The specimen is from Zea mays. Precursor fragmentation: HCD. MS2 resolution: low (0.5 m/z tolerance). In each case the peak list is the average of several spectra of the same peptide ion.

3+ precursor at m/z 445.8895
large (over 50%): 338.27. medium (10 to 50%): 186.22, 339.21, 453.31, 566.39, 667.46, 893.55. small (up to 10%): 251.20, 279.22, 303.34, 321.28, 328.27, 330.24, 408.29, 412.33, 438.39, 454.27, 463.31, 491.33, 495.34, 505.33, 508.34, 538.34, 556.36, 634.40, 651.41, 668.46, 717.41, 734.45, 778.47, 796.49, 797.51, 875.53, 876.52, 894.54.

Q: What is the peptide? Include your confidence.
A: EQGKPETLDYR
Confidence: 0.99
Competing matches: -

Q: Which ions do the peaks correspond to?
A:
m/z 338.27: y2
m/z 453.31: y3
m/z 893.55: y7
m/z 667.46: y5
m/z 566.39: y4
m/z 796.49: y6
m/z 894.54: y7 isotope
m/z 321.28: y2-NH3
m/z 438.39: y7-H2O++
m/z 651.41: b6-H2O
m/z 778.47: y6-H2O
m/z 668.46: y5 isotope
m/z 454.27: y3 isotope
m/z 875.53: y7-H2O
m/z 797.51: y6 isotope
m/z 876.52: y7-H2O isotope

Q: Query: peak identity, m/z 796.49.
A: Ion y6 is the peak at m/z 796.49: the last 6 residues (ETLDYR), charge 1+.

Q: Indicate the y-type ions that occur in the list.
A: y2, y3, y4, y5, y6 and y7.